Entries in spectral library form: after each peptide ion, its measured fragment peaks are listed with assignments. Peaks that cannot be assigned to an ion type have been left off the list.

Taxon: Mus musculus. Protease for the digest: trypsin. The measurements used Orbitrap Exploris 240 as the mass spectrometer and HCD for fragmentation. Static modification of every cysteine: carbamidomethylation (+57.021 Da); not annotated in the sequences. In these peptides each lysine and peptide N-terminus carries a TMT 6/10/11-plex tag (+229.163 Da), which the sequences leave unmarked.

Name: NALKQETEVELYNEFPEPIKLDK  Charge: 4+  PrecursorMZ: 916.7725
120.0807	57	imm. F
136.0756	38	imm. Y
230.1690	83	whole tag
376.2757	100	y1
491.3032	12	y2
586.3943	33	y6 2+
622.3773	15	b7 2+
686.8952	22	b8 2+
699.4409	45	y8 2+
800.9515	45	b10 2+
857.4941	48	b11 2+
996.0443	21	b13 2+
1060.5615	19	b14 2+
1171.7828	12	y6
1397.8815	17	y8
Match probability: 0.99

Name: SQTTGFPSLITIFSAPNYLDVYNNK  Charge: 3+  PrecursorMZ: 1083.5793
120.0805	18	imm. F
136.0759	8	imm. Y
167.0811	8	int(PS-H2O)
185.0918	8	int(PS)
187.1438	12	int(IT-CO)
197.1285	5	int(IT-H2O)
212.1030	10	int(PN)
215.1386	6	int(IT)
230.1696	31	whole tag
375.1665	10	int(PNY)
376.2766	16	y1
490.3200	11	y2
603.2762	7	int(PNYLD)
604.3622	17	y3
647.3578	6	b4
704.3779	24	b5
767.4234	25	y4
823.4532	12	a6
851.4454	100	b6
866.4948	14	y5
981.5229	13	y6
1017.5238	19	b8-H2O
1035.5293	21	b8
1094.6014	8	y7
1148.6157	25	b9
1261.6964	9	b10
1344.7363	10	b11-H2O
1451.7428	5	y10-NH3
1468.7620	28	y10
Match probability: 0.99

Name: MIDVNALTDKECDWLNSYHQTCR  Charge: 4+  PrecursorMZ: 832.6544
110.0711	92	imm. H
136.0755	34	imm. Y
159.0914	49	imm. W
175.1186	46	y1
230.1694	100	whole tag
351.1611	21	y5 2+
361.2095	11	b1
436.1960	13	y3
474.2927	11	b2
564.2549	24	y4
589.3216	47	b3
688.3897	24	b4
701.3135	33	y5
762.3647	9	int(DKEC)
802.4359	42	b5
845.4725	11	a6
864.3770	14	y6
873.4706	40	b6
951.4075	22	y7
982.4966	73	b13 2+
986.5505	10	b7
1065.4509	43	y8
1075.5358	12	b14 2+
1178.5271	12	y9
Match probability: 0.99

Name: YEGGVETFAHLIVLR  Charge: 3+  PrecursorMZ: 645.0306
110.0711	100	imm. H
120.0807	79	imm. F
158.0921	6	y1-NH3
175.1188	32	y1
181.1081	5	int(AH-CO)
209.1031	11	int(AH)
213.1595	5	int(IV)
223.1551	10	int(HL-CO)
227.1751	5	int(LI)
230.1699	15	whole tag
251.1499	12	int(HL)
271.1763	10	y2-NH3
288.2028	5	y2
322.1872	8	int(AHL)
364.2341	5	int(HLI)
375.7524	23	y6 2+
387.2712	12	y3
393.2333	8	b1
463.3025	5	int(HLIV)
500.3551	45	y4
522.2756	12	b2
579.2971	9	b3
608.3239	6	a4
613.4389	64	y5
636.3184	67	b4
660.8237	8	b10 2+
707.3915	24	a5
717.3661	5	b11 2+
735.3863	52	b5
750.4974	48	y6
821.5347	36	y7
836.4333	8	a6
864.4294	52	b6
937.4814	6	a7
947.4662	24	b7-H2O
965.4771	34	b7
968.6030	17	y8
1069.6503	11	y9
1084.5507	7	a8
1094.5348	5	b8-H2O
1112.5460	16	b8
1183.5828	22	b9
1198.6936	6	y10
Match probability: 0.99